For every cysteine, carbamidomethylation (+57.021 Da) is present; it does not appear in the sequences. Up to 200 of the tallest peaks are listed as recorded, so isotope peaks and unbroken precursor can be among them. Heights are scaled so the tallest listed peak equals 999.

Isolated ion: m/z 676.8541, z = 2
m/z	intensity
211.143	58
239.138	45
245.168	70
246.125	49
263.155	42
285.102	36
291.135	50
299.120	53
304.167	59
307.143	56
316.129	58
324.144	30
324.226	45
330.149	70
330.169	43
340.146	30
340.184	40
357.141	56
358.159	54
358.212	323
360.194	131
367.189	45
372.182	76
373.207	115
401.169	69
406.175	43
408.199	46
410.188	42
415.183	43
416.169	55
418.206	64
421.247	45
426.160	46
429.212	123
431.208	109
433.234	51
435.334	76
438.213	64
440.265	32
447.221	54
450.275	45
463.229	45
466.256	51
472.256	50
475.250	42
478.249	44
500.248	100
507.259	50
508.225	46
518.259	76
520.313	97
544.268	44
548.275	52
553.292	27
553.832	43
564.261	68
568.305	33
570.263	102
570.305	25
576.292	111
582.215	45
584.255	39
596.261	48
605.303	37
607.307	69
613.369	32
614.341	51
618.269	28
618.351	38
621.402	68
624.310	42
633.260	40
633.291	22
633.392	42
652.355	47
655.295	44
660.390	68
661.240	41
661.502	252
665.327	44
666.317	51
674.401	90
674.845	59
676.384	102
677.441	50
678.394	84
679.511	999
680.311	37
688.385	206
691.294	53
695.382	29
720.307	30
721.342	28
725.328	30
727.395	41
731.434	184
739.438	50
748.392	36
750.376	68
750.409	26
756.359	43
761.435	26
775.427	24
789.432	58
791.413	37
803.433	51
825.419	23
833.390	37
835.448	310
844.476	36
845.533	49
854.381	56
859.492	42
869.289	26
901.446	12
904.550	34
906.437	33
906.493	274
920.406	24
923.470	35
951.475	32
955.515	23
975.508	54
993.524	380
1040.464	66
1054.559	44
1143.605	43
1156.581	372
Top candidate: VPYGFHGTFISK
Reliability: 0.90
Precursor error: +0.9 ppm
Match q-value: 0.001
Precursor neutral mass: 1351.694 Da
Fragment annotation: 993.524: y9 | 1156.581: y10 | 360.194: b3 | 789.432: y7 | 975.508: y9-H2O | 652.355: y6

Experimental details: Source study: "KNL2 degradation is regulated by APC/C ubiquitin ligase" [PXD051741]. The sample derives from Arabidopsis thaliana. GS-tagged KNL2 was affinity-purified on IgG magnetic beads from PSB-D cell extracts, separated by SDS-PAGE, and the gel lanes were sliced and digested in-gel with trypsin. Peptides were run on a C18 nanoLC coupled to a maXis plus UHR-QTOF with DDA and CID. Experimental condition: extract: IgG bead affinity purification, in-gel tryptic digest. Enzyme used for proteolysis: trypsin. Instrument: maXis.